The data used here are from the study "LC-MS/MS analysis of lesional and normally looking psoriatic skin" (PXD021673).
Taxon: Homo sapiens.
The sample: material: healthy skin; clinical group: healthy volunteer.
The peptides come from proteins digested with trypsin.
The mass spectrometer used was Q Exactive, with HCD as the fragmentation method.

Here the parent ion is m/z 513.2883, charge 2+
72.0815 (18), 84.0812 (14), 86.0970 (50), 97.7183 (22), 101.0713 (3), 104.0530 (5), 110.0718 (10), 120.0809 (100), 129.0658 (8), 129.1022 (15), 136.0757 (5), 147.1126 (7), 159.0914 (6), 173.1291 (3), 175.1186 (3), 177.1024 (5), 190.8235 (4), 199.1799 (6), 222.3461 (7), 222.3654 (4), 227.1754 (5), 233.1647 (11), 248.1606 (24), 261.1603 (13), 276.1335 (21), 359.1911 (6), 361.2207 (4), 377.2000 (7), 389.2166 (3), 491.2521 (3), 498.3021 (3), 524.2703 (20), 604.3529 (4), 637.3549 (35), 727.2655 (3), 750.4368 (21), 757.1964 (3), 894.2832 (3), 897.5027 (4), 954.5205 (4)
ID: KM(ox)ILTFEK (95%)
Formula: C47H80N10O13S | Error: -0.6 ppm | Matched intensity: 63% | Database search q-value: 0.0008 | Neutral mass: 1024.562 Da
Fragment matches: 84.0812 = imm. K-NH3, 86.0970 = imm. L/I, 104.0530 = imm. M, 120.0809 = imm. F, 129.1022 = y1-H2O, 147.1126 = y1, 199.1799 = internal IL-CO, 227.1754 = internal IL, 276.1335 = b2, 361.2207 = a3, 389.2166 = b3, 491.2521 = internal LTFE, 524.2703 = y4, 637.3549 = y5, 750.4368 = b6